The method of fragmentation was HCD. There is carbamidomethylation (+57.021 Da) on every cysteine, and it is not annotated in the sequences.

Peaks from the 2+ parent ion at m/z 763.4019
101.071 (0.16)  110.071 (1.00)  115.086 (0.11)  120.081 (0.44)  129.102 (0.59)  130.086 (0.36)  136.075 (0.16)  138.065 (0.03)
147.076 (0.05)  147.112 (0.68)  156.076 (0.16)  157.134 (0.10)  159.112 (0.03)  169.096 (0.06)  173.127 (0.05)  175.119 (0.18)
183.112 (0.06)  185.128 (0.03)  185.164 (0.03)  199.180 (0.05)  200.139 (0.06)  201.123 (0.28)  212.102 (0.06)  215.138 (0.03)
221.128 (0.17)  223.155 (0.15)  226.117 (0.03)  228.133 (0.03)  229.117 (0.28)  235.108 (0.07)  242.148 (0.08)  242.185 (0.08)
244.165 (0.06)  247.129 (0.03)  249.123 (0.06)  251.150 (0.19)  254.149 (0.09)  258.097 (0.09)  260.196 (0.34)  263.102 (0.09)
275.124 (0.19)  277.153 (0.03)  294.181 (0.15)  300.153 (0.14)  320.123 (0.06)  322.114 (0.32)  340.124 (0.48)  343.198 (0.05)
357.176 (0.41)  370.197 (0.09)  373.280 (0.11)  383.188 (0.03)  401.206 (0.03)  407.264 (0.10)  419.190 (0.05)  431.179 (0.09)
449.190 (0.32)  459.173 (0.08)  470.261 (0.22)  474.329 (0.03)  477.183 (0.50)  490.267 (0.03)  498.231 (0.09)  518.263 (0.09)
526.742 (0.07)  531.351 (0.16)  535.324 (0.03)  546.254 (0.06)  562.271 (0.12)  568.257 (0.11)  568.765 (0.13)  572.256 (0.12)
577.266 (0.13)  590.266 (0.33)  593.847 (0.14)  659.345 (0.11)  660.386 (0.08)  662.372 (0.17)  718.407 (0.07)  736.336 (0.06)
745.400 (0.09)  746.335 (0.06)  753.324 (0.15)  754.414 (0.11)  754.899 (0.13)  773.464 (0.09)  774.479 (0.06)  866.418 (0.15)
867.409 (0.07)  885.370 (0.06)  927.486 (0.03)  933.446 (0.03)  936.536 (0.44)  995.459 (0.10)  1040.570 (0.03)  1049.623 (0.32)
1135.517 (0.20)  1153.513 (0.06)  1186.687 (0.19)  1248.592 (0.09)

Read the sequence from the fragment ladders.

Precursor m/z = 763.4019, charge = 2+, neutral mass = 1524.789 Da.

In the y series, reading runs from the C-terminus and begins at water plus a proton (19.018):
y1 147.112: +128.094 = K
y2 260.196: +113.084 = L/I
y3 373.280: +113.084 = L/I
y4 474.329: +101.049 = T
y5 531.351: +57.022 = G
y6 660.386: +129.035 = E
y8 936.536: +276.150 = a mass that would fit L/I + Y
y9 1049.623: +113.087 = L/I
y10 1186.687: +137.064 = H
The gap from the last y ion to the whole peptide (MH+) is 339.11, which corresponds to an unassigned stretch

From a start of one proton (1.007), the b ions read from the N-terminal end:
b(n) 340.124: +339.117 = an unassigned stretch
b(n) 477.183: +137.059 = H
b(n) 590.266: +113.083 = L/I
b(n) 753.324: +163.058 = Y
b(n) 866.418: +113.094 = L/I
b(n) 995.459: +129.041 = E
b(n) 1153.513: +158.054 = a mass that would fit A + S, or G + T
Gap from the last b ion to MH+ - H2O: 354.27 = an unassigned stretch

These singly charged ions give only part of the sequence: <gap 339.117>HLYLEGTLLK. L = Leu or Ile.

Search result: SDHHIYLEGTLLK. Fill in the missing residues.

339.117: SDH, 339.118 by calculation
Calculated mass 1524.794 Da; observed 1524.789 Da.

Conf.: 99%
Peak identities: imm(H) (110.071), y1-H2O (129.102), y1-NH3 (130.086), imm(Y) (136.075), y1 (147.112), internal TL (215.138), internal HI-CO (223.155), y2-H2O (242.185), internal HH-CO (247.129), internal HI (251.150), y2 (260.196), internal HH (275.124), internal IY (277.153), internal LEG (300.153), b3-H2O (322.114), b3 (340.124), y3 (373.280), a4 (449.190), b4-H2O (459.173), y4 (474.329), b4 (477.183), b8^2 (498.231), b9^2 (526.742), y5 (531.351), a5 (562.271), b10-H2O^2 (568.257), b5-H2O (572.256), b10^2 (577.266), b5 (590.266), y10^2 (593.847), y6 (660.386), y11^2 (662.372), b6 (753.324), b7 (866.418), y8 (936.536), b8 (995.459), y9 (1049.623), b10-H2O (1135.517), b10 (1153.513), y10 (1186.687), b11-H2O (1248.592)